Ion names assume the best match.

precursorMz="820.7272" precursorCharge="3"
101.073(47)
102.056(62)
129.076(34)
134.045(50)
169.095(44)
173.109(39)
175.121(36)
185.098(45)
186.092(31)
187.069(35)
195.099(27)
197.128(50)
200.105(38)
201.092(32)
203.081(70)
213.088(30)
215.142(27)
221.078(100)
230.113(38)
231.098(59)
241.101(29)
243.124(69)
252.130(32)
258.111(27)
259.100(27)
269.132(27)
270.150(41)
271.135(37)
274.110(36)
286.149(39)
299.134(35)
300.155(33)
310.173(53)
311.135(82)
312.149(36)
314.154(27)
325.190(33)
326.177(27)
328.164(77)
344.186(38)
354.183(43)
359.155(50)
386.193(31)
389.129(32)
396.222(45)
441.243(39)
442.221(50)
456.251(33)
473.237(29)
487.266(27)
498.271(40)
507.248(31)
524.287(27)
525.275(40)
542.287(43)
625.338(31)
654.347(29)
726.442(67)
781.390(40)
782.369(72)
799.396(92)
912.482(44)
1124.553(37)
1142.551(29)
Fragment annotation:
102.056,imm. E
134.045,y1+
200.105,b2+
221.078,y2+
300.155,internal LAD
311.135,b3-NH3+
328.164,b3+
359.155,internal TQE
389.129,y4-H2O+
441.243,b4+
524.287,b5-H2O+
525.275,b5-NH3+
542.287,b5+
781.390,b7-H2O+
782.369,b7-NH3+
799.396,b7+
912.482,b8+
1124.553,b10-H2O+
1142.551,b10+
Sequence: QAQITQEITEIVGGAGALADSGESD
Confidence in the match: 90%
Next best: nothing close
Modifications: none
Elemental formula: C101H166N28O43
Theoretical neutral mass: 2459.1664 Da
Explained intensity: 37%
Species: Corynebacterium glutamicum
Precursor neutral mass: 2459.160 Da

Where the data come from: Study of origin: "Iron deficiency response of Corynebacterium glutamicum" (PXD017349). Source organism: Corynebacterium glutamicum ATCC 13032. Conditions of this sample: strain: ATCC 13032; genotype: wild type; material: cells; medium: glucose minimal medium; time: late exponential phase; treatment: regular iron; dose: 36 µM iron. The proteins were cleaved with trypsin. The data come from TripleTOF 6600.